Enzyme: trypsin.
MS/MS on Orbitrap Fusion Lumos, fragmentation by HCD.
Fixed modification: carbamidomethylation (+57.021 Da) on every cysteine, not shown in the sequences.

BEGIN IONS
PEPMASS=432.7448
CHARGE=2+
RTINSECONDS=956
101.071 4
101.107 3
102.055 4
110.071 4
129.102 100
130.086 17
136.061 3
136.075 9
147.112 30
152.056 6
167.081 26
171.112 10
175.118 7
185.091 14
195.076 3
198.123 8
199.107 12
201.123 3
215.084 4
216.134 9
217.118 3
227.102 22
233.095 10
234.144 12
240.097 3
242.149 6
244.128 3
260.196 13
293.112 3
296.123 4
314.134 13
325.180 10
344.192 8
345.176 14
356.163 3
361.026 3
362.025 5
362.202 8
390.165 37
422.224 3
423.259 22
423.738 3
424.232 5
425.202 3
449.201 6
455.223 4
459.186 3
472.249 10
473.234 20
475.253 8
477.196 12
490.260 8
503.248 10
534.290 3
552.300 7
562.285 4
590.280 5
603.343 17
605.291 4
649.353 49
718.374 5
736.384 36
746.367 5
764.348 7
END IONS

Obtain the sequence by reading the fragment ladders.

For precursor m/z 432.7448 and charge 2+: neutral mass 863.475 Da.

y-ion ladder, read starting at the C-terminus, from H2O plus a proton (19.018):
y1 147.112: +128.094 = K
y2 260.196: +113.084 = L/I
y3 423.259: +163.063 = Y
y4 552.300: +129.041 = E
y5 649.353: +97.053 = P
y6 736.384: +87.031 = S
Taking the last y ion from MH+ leaves 128.10 = K

From a start of one proton (1.007), the b ions read from the N-terminal end:
b2 216.134: +215.127 = maybe K + S; order not shown
b? 605.291: +389.157 = a stretch that the mass alone does not identify
b? 718.374: +113.083 = L/I
MH+ - H2O - last b ion: 128.10 = K

Assigned peptide KSPEYLK, theoretical mass 863.475 Da. The masses do not tell L from I, so that choice is not read from the ladders.

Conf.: almost certain
Peak labels: 101.107 = a(1), 102.055 = E immonium, 129.102 = y(1)-H2O, 130.086 = y(1)-NH3, 136.075 = Y immonium, 147.112 = y(1), 198.123 = b(2)-H2O, 199.107 = b(2)-NH3, 216.134 = b(2), 260.196 = y(2), 296.123 = int(SPE-H2O), 314.134 = int(SPE), 325.180 = y(5)++, 390.165 = int(PEY), 423.259 = y(3), 423.738 = precursor-H2O++, 424.232 = precursor-NH3++, 425.202 = b(4)-NH3, 477.196 = int(SPEY), 503.248 = int(PEYL), 534.290 = y(4)-H2O, 552.300 = y(4), 605.291 = b(5), 649.353 = y(5), 718.374 = b(6), 736.384 = y(6)